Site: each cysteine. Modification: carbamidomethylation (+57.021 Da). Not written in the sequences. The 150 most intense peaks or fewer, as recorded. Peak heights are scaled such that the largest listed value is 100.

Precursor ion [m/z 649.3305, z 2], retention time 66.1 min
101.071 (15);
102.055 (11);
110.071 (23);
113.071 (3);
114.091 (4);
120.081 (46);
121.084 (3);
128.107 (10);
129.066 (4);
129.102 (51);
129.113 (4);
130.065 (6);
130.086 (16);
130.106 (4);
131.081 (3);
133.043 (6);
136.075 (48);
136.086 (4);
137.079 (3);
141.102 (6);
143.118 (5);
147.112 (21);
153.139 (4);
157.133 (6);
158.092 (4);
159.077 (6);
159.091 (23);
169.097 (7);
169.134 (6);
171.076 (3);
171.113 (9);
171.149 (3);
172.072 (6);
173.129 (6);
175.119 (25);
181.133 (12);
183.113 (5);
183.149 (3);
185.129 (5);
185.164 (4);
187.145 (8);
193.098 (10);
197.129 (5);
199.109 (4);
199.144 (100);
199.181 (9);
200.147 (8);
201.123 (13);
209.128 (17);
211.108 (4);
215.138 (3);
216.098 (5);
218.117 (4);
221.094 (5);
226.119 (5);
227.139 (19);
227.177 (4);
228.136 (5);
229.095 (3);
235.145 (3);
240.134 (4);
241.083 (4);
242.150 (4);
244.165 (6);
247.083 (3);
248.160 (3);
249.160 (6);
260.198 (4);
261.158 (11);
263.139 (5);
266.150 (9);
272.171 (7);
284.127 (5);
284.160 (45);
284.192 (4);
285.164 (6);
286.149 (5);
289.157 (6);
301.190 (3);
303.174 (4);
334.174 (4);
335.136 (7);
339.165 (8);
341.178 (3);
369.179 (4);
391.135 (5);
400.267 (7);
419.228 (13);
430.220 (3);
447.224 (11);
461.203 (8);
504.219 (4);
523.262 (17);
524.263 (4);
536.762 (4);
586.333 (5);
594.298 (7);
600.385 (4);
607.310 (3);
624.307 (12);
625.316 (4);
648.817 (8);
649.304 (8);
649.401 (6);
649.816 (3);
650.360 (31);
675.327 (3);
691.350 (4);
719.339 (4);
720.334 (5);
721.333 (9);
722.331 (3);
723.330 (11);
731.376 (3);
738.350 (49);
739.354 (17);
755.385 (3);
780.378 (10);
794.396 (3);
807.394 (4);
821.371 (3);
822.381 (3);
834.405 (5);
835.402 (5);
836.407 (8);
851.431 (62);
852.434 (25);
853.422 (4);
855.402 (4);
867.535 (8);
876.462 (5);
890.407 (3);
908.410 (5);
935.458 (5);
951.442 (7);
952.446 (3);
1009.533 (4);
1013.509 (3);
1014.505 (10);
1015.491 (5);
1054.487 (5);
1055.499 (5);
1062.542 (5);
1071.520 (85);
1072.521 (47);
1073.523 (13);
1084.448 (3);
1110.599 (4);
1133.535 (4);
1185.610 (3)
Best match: (+42.01)-AIGYLNTGYQR 75%
Observed mass: 1296.646 Da
What each peak is: 101.071 Imm-Q; 129.113 Imm-R; 131.081 int. TG-CO; 136.075 Imm-Y; 137.079 Imm-Y 13C; 143.118 int. IG-CO; 158.092 y1-NH3+; 159.077 int. TG; 171.113 int. IG; 175.119 y1+; 199.144 a2+; 200.147 a2+ 13C; 209.128 b2-H2O+; 216.098 int. NT; 227.139 b2+; 228.136 int. LN; 266.150 b3-H2O+; 284.160 b3+; 285.164 y2-H2O+; 286.149 y2-NH3+; 303.174 y2+; 334.174 int. IGY; 419.228 a4+; 447.224 b4+; 523.262 y4+; 524.263 y4+ 13C; 624.307 y5+; 625.316 y5+ 13C; 720.334 y6-H2O+; 721.333 y6-NH3+; 722.331 y6-NH3+ 13C; 738.350 y6+; 739.354 y6+ 13C; 834.405 y7-NH3+; 835.402 y7-NH3+ 13C; 851.431 y7+; 852.434 y7+ 13C; 1014.505 y8+; 1054.487 y9-NH3+; 1055.499 y9-NH3+ 13C; 1071.520 y9+; 1072.521 y9+ 13C; 1073.523 y9+ 13C2

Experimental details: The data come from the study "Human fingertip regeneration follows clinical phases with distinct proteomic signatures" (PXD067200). The sample was obtained from Homo sapiens. Wound fluid proteins separated by gel; gel regions excised, reduced, alkylated, in-gel trypsin digested; retention time peptide standards spiked; nano-LC with trap column, 90 min gradient; Q Exactive HF data-dependent acquisition, label-free. Experimental condition: material: wound fluid; clinical group: fingertip amputation wound; treatment: silicone finger cap. Proteins were cut into peptides with trypsin. Run on Q Exactive HF.